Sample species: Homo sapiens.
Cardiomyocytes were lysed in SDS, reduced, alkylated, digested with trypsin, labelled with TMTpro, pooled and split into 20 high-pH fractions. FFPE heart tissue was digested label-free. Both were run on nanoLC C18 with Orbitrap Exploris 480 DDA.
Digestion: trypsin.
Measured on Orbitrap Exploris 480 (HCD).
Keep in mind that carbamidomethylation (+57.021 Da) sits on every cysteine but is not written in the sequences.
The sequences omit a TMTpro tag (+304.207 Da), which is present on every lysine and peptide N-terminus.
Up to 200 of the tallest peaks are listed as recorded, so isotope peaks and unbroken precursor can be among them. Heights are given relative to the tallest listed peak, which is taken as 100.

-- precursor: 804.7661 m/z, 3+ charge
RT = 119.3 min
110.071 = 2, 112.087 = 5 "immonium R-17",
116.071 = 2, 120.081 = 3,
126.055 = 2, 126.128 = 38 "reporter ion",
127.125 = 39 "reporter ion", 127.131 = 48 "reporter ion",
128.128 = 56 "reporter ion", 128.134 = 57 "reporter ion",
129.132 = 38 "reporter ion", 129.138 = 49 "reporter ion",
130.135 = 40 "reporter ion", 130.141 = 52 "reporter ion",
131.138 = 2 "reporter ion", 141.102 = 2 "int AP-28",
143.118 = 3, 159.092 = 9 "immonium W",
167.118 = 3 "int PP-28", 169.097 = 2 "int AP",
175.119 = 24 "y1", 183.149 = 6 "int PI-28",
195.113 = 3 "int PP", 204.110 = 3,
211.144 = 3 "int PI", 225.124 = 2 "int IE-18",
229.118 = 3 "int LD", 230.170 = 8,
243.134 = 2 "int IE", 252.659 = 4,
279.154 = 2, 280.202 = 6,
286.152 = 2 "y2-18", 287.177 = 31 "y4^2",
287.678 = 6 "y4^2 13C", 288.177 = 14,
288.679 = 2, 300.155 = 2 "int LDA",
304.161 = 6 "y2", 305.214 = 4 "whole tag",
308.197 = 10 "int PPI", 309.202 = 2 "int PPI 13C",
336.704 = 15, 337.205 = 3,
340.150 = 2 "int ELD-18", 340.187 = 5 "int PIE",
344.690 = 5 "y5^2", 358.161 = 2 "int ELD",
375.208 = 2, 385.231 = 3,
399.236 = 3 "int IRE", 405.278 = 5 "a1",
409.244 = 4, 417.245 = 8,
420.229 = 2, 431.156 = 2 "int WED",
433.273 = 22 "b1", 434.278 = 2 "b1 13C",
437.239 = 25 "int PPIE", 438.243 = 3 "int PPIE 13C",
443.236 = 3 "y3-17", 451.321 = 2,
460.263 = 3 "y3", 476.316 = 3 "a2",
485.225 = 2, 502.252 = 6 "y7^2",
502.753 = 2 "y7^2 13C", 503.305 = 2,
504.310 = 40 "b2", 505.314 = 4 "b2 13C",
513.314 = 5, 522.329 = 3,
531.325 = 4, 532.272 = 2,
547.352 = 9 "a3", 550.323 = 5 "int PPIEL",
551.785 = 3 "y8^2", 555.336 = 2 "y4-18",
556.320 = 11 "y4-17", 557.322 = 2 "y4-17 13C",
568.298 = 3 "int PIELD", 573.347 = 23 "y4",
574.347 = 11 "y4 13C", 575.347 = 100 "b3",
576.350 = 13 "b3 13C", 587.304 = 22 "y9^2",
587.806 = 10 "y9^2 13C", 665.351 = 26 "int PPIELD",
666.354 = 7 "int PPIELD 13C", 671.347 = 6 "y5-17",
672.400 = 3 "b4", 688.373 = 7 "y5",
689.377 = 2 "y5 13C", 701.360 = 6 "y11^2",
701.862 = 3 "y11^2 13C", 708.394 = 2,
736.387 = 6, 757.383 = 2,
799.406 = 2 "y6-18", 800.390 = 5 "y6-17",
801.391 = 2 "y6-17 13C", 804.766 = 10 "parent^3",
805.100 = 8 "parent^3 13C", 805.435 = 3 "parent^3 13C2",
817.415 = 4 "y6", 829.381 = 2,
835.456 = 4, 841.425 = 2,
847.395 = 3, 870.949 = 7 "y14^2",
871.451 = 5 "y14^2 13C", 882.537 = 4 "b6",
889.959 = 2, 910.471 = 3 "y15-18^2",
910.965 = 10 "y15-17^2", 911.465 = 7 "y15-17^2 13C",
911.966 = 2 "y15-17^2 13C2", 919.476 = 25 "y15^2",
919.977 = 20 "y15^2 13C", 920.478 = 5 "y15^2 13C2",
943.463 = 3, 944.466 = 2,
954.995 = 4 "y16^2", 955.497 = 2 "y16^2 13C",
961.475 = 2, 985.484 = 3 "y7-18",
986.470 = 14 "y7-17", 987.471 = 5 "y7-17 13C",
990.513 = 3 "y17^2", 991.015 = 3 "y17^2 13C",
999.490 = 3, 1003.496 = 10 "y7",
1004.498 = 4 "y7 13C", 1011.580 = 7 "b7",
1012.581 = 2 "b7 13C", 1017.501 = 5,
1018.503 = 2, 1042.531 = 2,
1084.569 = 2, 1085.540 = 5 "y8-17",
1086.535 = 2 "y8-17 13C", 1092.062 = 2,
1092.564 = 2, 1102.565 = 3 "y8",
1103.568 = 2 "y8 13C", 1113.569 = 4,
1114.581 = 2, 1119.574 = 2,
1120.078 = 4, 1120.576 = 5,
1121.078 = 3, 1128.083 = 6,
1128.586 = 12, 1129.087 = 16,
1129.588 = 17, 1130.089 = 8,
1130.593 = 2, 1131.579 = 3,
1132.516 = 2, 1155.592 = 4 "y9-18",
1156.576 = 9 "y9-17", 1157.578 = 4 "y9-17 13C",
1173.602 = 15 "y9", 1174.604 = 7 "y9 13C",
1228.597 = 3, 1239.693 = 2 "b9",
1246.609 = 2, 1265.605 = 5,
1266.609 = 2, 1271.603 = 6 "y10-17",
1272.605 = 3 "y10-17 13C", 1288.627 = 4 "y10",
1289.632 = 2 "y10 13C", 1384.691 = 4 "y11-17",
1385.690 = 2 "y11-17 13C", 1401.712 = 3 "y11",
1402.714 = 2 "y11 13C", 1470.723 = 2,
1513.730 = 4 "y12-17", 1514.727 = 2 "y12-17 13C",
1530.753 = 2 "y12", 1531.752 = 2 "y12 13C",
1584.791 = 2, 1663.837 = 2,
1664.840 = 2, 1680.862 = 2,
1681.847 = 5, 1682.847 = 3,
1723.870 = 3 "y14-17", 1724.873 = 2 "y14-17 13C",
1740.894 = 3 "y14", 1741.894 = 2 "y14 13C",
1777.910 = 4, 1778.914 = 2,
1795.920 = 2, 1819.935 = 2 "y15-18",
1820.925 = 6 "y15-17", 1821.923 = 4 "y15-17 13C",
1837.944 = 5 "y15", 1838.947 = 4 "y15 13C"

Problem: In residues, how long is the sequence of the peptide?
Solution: Residues: 18.

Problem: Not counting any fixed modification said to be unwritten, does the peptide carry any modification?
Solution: Negative.

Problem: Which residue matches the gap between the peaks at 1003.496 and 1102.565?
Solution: The match is valine (V): gap 99.069, residue mass 99.068.

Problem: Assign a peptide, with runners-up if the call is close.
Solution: QAAPPIELDAVWEDIRER 0.99